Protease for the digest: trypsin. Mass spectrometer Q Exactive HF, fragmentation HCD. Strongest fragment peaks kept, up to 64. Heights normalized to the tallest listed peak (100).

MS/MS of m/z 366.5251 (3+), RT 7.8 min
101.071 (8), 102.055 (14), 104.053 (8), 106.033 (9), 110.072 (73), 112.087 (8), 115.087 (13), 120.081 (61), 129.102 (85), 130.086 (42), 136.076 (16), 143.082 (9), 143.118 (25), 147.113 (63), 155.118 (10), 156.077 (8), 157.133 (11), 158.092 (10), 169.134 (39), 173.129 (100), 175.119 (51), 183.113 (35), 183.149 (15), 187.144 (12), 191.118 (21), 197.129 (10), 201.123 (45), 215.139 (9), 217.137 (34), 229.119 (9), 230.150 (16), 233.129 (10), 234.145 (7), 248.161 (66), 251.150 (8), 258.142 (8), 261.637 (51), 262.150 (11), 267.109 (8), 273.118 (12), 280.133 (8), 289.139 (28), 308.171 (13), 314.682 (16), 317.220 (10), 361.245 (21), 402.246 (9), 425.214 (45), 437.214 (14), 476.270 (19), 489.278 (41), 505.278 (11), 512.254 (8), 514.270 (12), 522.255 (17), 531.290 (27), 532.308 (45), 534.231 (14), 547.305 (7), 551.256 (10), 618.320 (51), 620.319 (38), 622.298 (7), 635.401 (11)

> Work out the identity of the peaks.
y_1 at 147.113, y_2 at 248.161, y_3 at 361.245, y_4 at 476.270, y_5 at 547.305, b_3 at 308.171, b_4 at 437.214, b_5 at 551.256, b_6 at 622.298, y_1-H2O at 129.102, y_1-NH3 at 130.086, y_2-H2O at 230.150, y_9-NH3^2 at 512.254, b_5-NH3 at 534.231, a_2 at 143.118, imm. E at 102.055, imm. H at 110.072

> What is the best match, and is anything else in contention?
GLHENADITK - confident

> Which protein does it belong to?
AAA+ ATPase domain-containing protein (CHLRE_02g107050v5, A0A2K3E2P7), residues 3861 to 3870; number of other genes with the same peptide: 2.

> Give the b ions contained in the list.
b3, b4, b5 and b6.

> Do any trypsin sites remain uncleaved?
It has none.

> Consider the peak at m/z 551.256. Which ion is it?
What appears at m/z 551.256 is b_5, namely the first 5 residues (GLHEN), charge 1+.